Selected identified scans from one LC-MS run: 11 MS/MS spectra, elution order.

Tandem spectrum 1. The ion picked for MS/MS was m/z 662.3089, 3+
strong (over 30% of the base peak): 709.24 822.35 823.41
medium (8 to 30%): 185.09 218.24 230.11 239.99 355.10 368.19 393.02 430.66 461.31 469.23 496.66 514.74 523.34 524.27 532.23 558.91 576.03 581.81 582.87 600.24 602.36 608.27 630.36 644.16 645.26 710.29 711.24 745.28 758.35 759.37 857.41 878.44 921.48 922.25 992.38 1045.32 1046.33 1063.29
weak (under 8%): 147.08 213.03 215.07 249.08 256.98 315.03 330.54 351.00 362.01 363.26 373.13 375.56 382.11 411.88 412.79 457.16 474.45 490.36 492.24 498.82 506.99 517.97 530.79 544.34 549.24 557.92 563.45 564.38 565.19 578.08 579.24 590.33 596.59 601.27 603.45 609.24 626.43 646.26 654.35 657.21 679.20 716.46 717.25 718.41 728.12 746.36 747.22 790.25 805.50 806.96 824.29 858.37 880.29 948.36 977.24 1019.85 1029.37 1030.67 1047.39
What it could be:
* QQQTNYDNAVITM[Oxidation]NEAK selected as M+1 [99%]
Mods: oxidation on M13 | From protein: Efflux transporter, RND family, MFP subunit (HMPREF0389_01562, D6GTX2)
Annotated peaks:
y1 147.08
y2 218.24
y5 608.27
y6 709.24
y6^2 355.10
y7 822.35
y8 921.48
b5 600.24
b7 878.44
b9 1063.29
b9^2 532.23
b10^2 581.81
y11-H2O^2 602.36
b2-NH3 239.99
b3-NH3 368.19
b4-NH3 469.23
b6-H2O 745.28
b9-H2O^2 523.34
y8^2 or y4 461.31
b8^2 or y9^2 496.66
b8 or y9 992.38
b5 isotope 601.27
y6 isotope 710.29
y7 isotope 823.41

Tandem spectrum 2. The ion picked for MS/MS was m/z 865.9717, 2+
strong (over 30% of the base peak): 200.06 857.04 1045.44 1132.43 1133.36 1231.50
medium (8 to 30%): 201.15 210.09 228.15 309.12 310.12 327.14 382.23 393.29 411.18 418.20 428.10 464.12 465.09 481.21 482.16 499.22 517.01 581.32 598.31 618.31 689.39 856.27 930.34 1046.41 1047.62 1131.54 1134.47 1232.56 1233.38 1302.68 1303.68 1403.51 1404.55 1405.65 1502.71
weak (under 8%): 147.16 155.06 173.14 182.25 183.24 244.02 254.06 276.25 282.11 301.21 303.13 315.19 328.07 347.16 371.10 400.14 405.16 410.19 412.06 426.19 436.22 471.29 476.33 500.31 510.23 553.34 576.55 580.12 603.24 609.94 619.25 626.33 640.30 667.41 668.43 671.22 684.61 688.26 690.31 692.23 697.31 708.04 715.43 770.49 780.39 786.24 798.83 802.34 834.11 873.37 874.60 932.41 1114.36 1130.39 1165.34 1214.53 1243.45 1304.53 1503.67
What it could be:
* QVVTAVSDGAIATVAAEK selected as M+1 [99%]
Mods: none | From protein: Thioredoxin reductase (trxB, D6GPI8)
Annotated peaks:
y1 147.16
y2 276.25
y3 347.16
y4 418.20
y5 517.01
y6 618.31
y7 689.39
y8 802.34
y9 873.37
y10 930.34
y11 1045.44
y12 1132.43
y13 1231.50
y14 1302.68
y15 1403.51
y16 1502.71
b2 228.15
b3 327.14
b4 428.10
b5 499.22
b6 598.31
y7-H2O 671.22
y13-NH3 1214.53
b2-H2O 210.09
b3-H2O 309.12
b4-H2O 410.19
b4-NH3 411.18
b5-H2O 481.21
b6-H2O 580.12
b6-NH3 581.32
b7-H2O 667.41
a2 200.06
a5 471.29
y6 isotope 619.25
y7 isotope 690.31
y11 isotope 1046.41
y12 isotope 1133.36
y13 isotope 1232.56
y15 isotope 1404.55
y16 isotope 1503.67

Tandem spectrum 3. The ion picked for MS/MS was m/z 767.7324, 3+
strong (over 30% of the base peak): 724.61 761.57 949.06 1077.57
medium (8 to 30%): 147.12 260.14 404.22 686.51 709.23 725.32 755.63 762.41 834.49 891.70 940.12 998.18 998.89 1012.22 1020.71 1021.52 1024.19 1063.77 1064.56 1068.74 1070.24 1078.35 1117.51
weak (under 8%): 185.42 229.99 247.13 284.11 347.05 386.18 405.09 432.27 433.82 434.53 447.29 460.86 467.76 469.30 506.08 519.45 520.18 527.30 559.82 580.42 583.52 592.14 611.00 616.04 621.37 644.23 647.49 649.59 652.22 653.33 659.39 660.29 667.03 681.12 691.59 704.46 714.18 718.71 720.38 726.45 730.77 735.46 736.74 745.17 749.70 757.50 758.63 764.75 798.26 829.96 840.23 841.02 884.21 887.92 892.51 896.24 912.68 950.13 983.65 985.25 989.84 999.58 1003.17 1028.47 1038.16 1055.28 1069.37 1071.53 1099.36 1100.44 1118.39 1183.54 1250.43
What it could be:
* EPQRMIEVSIPVRMDDGSLK selected as M+1 [99%]
Mods: none | From protein: Glutamate dehydrogenase (gluD, D6GU59)
Annotated peaks:
y1 147.12
y2 260.14
y4 404.22
y10 1117.51
y12^2 659.39
y13^2 709.23
y15^2 829.96
y19^3 724.61
b10 1183.54
b15^2 891.70
b16^2 949.06
b19^2 1077.57
y4-H2O 386.18
b16-H2O^2 940.12
b18-H2O^2 1012.22
b19-H2O^2 1068.74
precursor-H2O^3 761.57
y10 isotope 1118.39

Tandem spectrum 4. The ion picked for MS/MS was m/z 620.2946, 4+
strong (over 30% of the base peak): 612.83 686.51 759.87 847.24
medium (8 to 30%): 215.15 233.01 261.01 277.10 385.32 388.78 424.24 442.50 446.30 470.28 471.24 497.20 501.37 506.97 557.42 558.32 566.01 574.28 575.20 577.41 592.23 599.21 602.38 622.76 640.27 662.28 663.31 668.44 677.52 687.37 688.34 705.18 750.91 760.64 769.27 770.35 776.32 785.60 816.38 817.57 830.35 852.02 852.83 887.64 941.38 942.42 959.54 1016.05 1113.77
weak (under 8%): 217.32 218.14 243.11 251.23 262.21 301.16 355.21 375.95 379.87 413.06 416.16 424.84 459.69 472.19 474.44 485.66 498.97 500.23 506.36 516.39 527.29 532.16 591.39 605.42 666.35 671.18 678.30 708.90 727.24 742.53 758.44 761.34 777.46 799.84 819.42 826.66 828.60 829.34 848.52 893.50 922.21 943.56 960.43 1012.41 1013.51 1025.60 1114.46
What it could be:
* EGYNQIAAIFEETAGN[Deamidated]EREHAK [95%]
Mods: deamidation on N16 | From protein: Rubredoxin (HMPREF0389_01209, D6GSX2)
Annotated peaks:
y2 218.14
y3 355.21
y5 640.27
y6 769.27
y6^2 385.32
y8 941.38
y8^2 471.24
y9 1012.41
y10^2 557.42
y12^2 686.51
y13^2 759.87
y14^2 816.38
y15^2 852.02
y16^2 887.64
b5 592.23
b6 705.18
b7 776.32
b8 847.24
y11-H2O^2 612.83
b8-H2O 829.34
b8-NH3 830.35
b9-H2O 942.42
y13^3 or y9^2 506.97
y6 isotope 770.35
b7 isotope 777.46
b9-H2O isotope 943.56

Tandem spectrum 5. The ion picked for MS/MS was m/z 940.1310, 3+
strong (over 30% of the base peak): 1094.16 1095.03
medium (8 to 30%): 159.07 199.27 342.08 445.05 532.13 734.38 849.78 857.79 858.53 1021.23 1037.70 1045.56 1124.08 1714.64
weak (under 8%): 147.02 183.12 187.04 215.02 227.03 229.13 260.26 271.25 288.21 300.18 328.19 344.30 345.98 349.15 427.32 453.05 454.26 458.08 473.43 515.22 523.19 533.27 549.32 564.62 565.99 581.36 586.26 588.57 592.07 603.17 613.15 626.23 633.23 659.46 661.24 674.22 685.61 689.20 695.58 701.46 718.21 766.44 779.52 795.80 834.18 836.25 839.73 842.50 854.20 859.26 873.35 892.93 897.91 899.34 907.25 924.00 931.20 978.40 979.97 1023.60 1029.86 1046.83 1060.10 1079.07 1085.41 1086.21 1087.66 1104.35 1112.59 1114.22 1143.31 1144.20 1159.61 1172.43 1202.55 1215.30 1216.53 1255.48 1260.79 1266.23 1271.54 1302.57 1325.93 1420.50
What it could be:
* WTEDVPMLMPEINSHHLEAIQAQK selected as M+1 [90%]
Mods: none | From protein: Aspartate-semialdehyde dehydrogenase (asd, D6GSA1)
Annotated peaks:
y1 147.02
y3 345.98
y9 1037.70
y15 1714.64
y15^2 857.79
y17^2 979.97
y18^2 1045.56
y19^2 1094.16
b2 288.21
b4 532.13
b7 859.26
b5-H2O 613.15
immonium W 159.07

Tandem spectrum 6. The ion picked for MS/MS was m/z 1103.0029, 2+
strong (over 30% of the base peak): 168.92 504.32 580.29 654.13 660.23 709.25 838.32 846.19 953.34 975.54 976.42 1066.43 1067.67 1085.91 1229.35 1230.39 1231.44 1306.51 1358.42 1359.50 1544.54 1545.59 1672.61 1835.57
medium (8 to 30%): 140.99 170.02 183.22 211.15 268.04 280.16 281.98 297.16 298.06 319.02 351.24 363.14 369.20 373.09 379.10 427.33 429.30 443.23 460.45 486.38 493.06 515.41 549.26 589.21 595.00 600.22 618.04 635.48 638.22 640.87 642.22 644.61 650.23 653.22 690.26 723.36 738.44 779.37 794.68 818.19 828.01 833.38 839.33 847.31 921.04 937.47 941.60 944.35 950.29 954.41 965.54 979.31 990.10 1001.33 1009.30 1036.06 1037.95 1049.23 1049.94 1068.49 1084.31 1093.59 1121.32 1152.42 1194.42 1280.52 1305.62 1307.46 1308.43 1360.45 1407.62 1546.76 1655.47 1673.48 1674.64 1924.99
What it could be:
* APLSYQWEYLDEESGNFR selected as M+1 [99%]
Mods: none | From protein: SLH domain-containing protein (HMPREF0389_00223, D6GRL7)
Annotated peaks:
y4 493.06
y5 580.29
y6 709.25
y7 838.32
y8 953.34
y9 1066.43
y10 1229.35
y11 1358.42
y12 1544.54
y13 1672.61
y14 1835.57
b2 168.92
b3 281.98
b4 369.20
b6 660.23
b7 846.19
b8 975.54
b4-H2O 351.24
b6-H2O 642.22
b9-NH3 1121.32
a2 140.99
a7 818.19
precursor-H2O^2 1093.59
y7 isotope 839.33
b7 isotope 847.31
y8 isotope 954.41
y10 isotope 1230.39
y11 isotope 1359.50
y13 isotope 1673.48

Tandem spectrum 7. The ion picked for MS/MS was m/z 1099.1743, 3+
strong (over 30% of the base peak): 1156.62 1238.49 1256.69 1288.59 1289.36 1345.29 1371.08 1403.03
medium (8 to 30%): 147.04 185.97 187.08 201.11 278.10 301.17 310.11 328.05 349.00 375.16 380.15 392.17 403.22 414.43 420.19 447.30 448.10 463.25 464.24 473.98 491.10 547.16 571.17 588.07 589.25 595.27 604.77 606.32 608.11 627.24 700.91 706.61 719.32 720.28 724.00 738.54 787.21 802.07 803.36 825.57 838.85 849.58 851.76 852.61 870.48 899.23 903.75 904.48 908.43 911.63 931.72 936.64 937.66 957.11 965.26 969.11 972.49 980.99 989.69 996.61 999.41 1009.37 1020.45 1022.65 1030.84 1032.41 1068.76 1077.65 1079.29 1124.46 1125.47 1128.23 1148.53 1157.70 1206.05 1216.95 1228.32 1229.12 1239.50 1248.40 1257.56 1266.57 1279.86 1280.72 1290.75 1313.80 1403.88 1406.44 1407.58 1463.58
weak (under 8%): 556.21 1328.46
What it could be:
* AAYNADITYGTNNEFGFDYLRDNM[Oxidation]VIYK selected as M+1 [98%]
Mods: oxidation on M24 | From protein: Protein translocase subunit SecA (secA, E8RK69)
Annotated peaks:
y1 147.04
y2 310.11
y14^2 899.23
y16^2 1020.45
y17^2 1077.65
y18^2 1128.23
y19^2 1156.62
y21^2 1288.59
y22^2 1345.29
y23^2 1403.03
b4 420.19
b5 491.10
b6 606.32
b7 719.32
b22^2 1256.69
b23^2 1313.80
b6-NH3 589.25
b8-NH3 803.36
b11-NH3 1124.46
a3 278.10
y6^2 or a4 392.17
y20^2 or b12-NH3 1238.49
b11-NH3 isotope 1125.47

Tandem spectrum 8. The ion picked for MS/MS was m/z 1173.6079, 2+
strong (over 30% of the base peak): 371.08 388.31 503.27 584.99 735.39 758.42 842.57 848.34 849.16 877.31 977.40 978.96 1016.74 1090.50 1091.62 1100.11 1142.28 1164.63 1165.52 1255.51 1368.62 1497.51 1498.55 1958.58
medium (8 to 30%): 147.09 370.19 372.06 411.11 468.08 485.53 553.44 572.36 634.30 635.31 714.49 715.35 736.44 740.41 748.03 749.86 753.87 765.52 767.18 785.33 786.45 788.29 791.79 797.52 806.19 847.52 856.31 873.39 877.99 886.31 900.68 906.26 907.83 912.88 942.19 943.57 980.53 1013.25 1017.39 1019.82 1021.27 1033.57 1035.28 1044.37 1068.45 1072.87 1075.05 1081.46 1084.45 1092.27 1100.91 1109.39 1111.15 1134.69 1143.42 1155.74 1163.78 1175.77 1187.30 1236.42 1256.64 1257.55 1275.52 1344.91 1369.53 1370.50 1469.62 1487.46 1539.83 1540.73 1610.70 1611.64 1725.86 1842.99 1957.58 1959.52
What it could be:
* VRESLEAGGNEIIELTMDQLK selected as M+1 [99%]
Mods: none | From protein: Amidinotransferase family protein (HMPREF0389_00349, D6GRZ3)
Annotated peaks:
y1 147.09
y3 388.31
y4 503.27
y5 634.30
y6 735.39
y7 848.34
y8 977.40
y9 1090.50
b5 584.99
b6 714.49
b7 785.33
b8 842.57
b10 1013.25
b11 1142.28
b12 1255.51
b13 1368.62
b14 1497.51
b15 1610.70
b17 1842.99
b20^2 1100.11
y3-H2O 370.19
b7-H2O 767.18
b11 isotope 1143.42
b12 isotope 1256.64
b13 isotope 1369.53
b15 isotope 1611.64

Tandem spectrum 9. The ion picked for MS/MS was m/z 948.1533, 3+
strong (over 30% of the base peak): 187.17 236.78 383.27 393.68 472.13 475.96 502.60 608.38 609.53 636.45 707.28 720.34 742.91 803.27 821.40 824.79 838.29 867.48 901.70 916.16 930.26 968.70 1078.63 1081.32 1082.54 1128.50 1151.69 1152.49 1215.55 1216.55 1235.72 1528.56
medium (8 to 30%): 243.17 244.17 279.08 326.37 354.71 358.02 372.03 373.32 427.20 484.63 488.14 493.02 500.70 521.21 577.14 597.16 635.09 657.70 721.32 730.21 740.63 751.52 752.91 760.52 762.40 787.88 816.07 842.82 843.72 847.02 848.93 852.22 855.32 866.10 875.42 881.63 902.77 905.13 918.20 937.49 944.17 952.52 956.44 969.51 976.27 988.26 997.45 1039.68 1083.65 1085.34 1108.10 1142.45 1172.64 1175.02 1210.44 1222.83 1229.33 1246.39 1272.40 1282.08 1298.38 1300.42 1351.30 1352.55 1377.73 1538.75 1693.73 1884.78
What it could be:
* HIQNNITFLESDDVPLELQDM[Oxidation]ILK selected as M+1 [98%]
Mods: oxidation on M21 | From protein: non-specific serine/threonine protein kinase (HMPREF0389_00441, D6GS84)
Annotated peaks:
y3 373.32
y3^2 187.17
y5 635.09
y10 1215.55
y10^2 608.38
y16^2 937.49
y20^2 1175.02
y23^2 1352.55
b4 493.02
b6 720.34
b7 821.40
b8 968.70
b8^2 484.63
b9 1081.32
b10 1210.44
b12^2 707.28
y2-NH3 243.17
b6 isotope 721.32
b8 isotope 969.51
y10 isotope 1216.55

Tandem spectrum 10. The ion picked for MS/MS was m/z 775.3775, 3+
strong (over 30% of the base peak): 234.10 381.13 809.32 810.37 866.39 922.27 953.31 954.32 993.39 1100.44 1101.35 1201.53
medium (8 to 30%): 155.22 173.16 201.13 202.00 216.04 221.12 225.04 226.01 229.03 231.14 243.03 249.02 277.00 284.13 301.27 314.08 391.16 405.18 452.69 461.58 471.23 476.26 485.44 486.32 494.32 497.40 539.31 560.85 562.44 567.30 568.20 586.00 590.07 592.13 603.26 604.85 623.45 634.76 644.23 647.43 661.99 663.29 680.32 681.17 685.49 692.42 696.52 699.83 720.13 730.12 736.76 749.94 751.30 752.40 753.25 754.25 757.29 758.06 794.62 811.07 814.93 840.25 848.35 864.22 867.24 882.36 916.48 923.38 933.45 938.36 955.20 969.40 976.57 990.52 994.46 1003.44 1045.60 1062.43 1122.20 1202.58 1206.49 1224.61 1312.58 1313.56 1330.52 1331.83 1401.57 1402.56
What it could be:
* SHNEVLELAETFSNEELFSK selected as M+1 [99%]
Mods: none | From protein: Cytosolic protein (HMPREF0389_01524, D6GTT5)
Annotated peaks:
y2 234.10
y3 381.13
y4 494.32
y5 623.45
y6 752.40
y7 866.39
y8 953.31
y9 1100.44
y10 1201.53
y11 1330.52
y12 1401.57
b2 225.04
b5 567.30
b5^2 284.13
b6 680.32
b7 809.32
b7^2 405.18
b8 922.27
b9^2 497.40
b18^2 1045.60
y2-H2O 216.04
y4-H2O 476.26
y7-H2O 848.35
b6-NH3 663.29
b9 or y17^2 993.39
b5 isotope 568.20
b7 isotope 810.37
y7 isotope 867.24
b8 isotope 923.38
y8 isotope 954.32
y10 isotope 1202.58

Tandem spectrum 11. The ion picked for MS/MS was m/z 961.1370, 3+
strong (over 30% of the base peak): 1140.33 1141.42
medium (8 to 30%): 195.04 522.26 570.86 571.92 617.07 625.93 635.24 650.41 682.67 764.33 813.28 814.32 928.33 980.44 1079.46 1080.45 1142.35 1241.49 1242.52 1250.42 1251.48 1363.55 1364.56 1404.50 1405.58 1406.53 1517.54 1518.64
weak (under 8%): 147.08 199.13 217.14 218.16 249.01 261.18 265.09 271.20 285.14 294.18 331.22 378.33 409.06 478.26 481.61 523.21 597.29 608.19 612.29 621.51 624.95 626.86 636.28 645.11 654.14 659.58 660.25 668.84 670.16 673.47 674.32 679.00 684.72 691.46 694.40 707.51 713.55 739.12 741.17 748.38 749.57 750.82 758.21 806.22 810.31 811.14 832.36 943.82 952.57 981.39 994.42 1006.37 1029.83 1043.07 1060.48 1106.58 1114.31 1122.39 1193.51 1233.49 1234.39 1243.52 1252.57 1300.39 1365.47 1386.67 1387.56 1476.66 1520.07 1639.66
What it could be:
* GHVDLIESEVNGLLYTPDDYGDFIAK selected as M+1 [99%]
Mods: none | From protein: Glycosyltransferase, group 1 family protein (HMPREF0389_01549, D6GTW0)
Annotated peaks:
y1 147.08
y3 331.22
y4 478.26
y6 650.41
y7 813.28
y8 928.33
y10 1140.33
y10^2 570.86
y11 1241.49
y12 1404.50
y13 1517.54
b2 195.04
b3 294.18
b4 409.06
b6 635.24
b7 764.33
b9 980.44
b10 1079.46
b11 1193.51
b11^2 597.29
b12 1250.42
b12^2 625.93
b13 1363.55
b13^2 682.67
b14 1476.66
b15 1639.66
y10-H2O 1122.39
b12-NH3 1233.49
b5 or y9^2 522.26
b6 isotope 636.28
y7 isotope 814.32
b9 isotope 981.39
b10 isotope 1080.45
y10 isotope 1141.42
b12 isotope 1251.48
b13 isotope 1364.56

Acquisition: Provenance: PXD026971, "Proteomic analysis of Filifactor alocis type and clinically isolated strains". Taxonomy: Filifactor alocis. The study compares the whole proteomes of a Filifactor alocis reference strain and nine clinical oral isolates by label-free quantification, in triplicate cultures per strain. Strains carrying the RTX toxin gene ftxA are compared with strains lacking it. The sample: material: cells; medium: fastidious anaerobe agar; time: 3 days; extract: tryptic digest (PreOmics iST). Enzyme used for proteolysis: trypsin. Instrument: Orbitrap Fusion (fragmentation by HCD). Fragment m/z values are accurate only to about 0.5.